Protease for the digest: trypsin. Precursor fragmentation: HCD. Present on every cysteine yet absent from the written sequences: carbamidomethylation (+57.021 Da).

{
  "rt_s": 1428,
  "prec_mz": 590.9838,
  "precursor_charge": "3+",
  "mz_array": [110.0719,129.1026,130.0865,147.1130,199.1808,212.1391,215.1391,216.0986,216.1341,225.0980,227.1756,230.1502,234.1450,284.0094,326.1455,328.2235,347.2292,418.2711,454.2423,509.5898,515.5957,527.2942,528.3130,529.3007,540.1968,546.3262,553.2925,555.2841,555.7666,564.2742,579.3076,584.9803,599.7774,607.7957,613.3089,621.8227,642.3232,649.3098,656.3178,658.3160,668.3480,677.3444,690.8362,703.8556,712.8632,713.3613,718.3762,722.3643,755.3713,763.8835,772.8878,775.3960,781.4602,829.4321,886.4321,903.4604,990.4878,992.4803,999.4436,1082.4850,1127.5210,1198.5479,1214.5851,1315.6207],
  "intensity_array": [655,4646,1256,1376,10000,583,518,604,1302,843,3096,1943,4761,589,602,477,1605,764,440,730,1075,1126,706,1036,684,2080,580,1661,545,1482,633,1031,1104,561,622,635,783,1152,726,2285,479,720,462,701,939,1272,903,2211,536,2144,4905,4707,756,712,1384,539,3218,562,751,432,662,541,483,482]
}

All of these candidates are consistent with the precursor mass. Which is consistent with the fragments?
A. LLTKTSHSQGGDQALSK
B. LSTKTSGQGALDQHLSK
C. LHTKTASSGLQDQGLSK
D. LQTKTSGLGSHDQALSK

It is A, LLTKTSHSQGGDQALSK.

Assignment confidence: 0.99
Fragment annotation:
mz,ion
110.0719,immonium H
129.1026,y1-H2O
130.0865,y1-NH3
147.1130,y1
199.1808,a2
212.1391,internal TK-H2O
215.1391,internal LT
216.0986,internal SQ
216.1341,y2-H2O
225.0980,internal SH
227.1756,b2
230.1502,internal TK
234.1450,y2
326.1455,internal TSH
328.2235,b3
347.2292,y3
418.2711,y4
454.2423,internal KTSH
515.5957,y15+++
527.2942,b10++
528.3130,y5-H2O
529.3007,y5-NH3
546.3262,y5
553.2925,y16+++
555.7666,y11-NH3++
564.2742,y11++
584.9803,p-H2O+++
607.7957,y12++
613.3089,b12++
649.3098,y13-H2O++
658.3160,y13++
677.3444,b13++
703.8556,b14-H2O++
712.8632,b14++
713.3613,y14-H2O++
718.3762,y7
722.3643,y14++
763.8835,y15-H2O++
772.8878,y15++
775.3960,y8
781.4602,b7
829.4321,y16++
886.4321,y9-NH3
903.4604,y9
990.4878,y10
1214.5851,y12
1315.6207,y13